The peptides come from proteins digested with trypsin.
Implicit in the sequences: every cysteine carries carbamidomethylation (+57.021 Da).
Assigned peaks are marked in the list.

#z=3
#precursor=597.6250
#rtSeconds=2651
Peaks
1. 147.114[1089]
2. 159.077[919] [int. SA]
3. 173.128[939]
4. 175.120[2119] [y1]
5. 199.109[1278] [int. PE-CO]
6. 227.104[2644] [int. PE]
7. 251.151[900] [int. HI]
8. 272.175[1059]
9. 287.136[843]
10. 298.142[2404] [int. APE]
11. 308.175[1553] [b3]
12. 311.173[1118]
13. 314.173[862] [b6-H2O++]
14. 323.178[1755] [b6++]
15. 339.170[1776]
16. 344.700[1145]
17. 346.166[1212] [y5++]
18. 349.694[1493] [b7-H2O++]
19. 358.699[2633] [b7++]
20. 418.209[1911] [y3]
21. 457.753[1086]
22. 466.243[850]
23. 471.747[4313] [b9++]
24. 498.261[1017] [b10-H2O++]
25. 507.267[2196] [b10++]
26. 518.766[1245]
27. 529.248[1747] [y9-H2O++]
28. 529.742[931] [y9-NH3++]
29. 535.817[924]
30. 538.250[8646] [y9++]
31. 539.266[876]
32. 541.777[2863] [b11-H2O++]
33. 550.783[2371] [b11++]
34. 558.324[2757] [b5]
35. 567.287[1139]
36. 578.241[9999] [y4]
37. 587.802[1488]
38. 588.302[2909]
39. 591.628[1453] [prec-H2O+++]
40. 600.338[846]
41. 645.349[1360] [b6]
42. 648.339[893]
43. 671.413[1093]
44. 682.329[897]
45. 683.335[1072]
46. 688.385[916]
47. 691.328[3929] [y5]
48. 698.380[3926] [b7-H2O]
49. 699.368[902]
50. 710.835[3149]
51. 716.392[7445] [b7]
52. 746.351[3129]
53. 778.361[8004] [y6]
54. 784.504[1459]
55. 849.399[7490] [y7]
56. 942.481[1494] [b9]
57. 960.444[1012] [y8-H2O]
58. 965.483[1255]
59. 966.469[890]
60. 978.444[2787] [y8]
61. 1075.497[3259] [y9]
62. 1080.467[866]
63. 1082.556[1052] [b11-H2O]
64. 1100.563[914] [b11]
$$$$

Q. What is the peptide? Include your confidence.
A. LGHIHSAPEASLCQDR
Estimated confidence: 0.99

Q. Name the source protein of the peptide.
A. Protein kinase domain-containing protein (At1g16270, A0A5S9UQU0), residues 129 to 144 (other genes whose proteins hold it: 3).

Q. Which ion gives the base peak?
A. m/z 578.241, ion y4, the last 4 residues (CQDR), charge 1+.